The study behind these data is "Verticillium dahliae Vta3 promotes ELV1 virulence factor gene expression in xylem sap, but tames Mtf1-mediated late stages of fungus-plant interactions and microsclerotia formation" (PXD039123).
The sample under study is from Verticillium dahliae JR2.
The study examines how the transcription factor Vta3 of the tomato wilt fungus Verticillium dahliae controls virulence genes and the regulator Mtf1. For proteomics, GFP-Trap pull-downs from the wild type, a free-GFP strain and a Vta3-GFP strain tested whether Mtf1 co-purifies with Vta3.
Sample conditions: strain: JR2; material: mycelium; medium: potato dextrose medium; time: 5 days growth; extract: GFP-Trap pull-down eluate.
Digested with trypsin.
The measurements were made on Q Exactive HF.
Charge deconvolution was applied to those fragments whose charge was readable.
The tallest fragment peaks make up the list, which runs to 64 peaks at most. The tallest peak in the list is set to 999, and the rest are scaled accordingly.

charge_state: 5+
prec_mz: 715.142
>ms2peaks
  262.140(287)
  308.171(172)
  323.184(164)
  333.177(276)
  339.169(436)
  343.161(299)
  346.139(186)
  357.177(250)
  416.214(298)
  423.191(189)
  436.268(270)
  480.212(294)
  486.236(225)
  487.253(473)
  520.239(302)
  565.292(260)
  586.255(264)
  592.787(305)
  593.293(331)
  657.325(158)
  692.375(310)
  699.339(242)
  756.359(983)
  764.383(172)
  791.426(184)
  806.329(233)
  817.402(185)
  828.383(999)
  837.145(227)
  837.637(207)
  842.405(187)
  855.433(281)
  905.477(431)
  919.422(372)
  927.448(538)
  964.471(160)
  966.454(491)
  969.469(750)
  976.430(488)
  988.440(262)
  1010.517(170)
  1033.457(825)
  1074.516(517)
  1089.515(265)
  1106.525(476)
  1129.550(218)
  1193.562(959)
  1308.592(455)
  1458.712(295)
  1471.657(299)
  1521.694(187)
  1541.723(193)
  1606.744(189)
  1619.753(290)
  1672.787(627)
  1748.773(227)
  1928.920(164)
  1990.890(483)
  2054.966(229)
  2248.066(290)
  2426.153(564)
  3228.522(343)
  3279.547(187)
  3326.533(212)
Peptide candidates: {"GIDFKEDGNILGHK[+58.0055]LEYNYNSHNVYIM[+15.9949]ADK": "35%"}
Observed mass: 3570.674 Da
Fragment ions: 262.140: y2, 308.171: int LGH, 333.177: y3, 416.214: y4-CH4SO, 423.191: b8-NH3++, 480.212: y4, 520.239: int DFKE, 593.293: y5, 756.359: y6, 791.426: y7-CH4SO, 828.383: y20+++, 855.433: y7, 905.477: y8-CH4SO, 969.469: y8, 976.430: b9, 1089.515: b10, 1106.525: y9, 1193.562: y10, 2248.066: b19-NH3